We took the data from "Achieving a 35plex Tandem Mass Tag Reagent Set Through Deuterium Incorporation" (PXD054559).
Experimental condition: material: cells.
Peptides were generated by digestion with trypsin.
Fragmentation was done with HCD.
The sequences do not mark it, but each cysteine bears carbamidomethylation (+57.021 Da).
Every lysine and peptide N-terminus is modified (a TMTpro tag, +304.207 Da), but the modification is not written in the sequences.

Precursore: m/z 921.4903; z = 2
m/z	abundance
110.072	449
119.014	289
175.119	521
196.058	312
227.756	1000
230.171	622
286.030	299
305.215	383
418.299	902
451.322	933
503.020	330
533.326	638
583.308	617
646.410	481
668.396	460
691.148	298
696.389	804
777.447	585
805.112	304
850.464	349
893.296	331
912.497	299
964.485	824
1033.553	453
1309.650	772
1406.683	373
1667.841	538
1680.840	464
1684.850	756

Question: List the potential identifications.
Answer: LDLMTPYLNTSNR
Confidence: very strong, 99%

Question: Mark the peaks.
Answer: y1 (175.119), cleaved tag (305.215), b1 (418.299), b2 (533.326), b3 (646.410), b4 (777.447), precursor-H2O 2+ (912.497), y8 (964.485), y11 (1309.650), y12-H2O (1406.683), b12 (1667.841)

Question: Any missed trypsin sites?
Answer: No, none.

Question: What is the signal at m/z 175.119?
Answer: Peak at m/z 175.119, assigned y1: the last residue (R), charge 1+.